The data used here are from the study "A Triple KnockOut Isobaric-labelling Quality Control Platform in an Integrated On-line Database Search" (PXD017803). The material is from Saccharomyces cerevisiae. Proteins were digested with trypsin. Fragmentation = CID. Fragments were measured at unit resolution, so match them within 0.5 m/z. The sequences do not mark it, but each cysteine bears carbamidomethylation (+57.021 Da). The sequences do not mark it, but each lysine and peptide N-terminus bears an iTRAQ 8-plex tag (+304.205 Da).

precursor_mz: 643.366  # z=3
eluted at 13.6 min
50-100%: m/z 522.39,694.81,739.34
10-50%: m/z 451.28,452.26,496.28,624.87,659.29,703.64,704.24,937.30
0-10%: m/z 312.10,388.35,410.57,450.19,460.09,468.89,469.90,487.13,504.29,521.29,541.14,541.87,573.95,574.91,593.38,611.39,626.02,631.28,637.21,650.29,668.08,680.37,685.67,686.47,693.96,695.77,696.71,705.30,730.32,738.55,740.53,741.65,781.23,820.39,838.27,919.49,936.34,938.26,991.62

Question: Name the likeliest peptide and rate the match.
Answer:
#1 TDETSVPLTSAAK [0.99]

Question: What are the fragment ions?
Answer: 451.28 is y1, 452.26 is y1 isotope, 496.28 is y7++, 521.29 is b2, 522.39 is y2, 593.38 is y3, 624.87 is b9++, 631.28 is y10-NH3++ or y10-H2O++, 650.29 is b3, 659.29 is b10-H2O++, 680.37 is y4, 694.81 is b11-H2O++, 704.24 is y11++ or b11++, 739.34 is b12++, 820.39 is b5-H2O, 937.30 is b6, 938.26 is b6 isotope, 991.62 is y7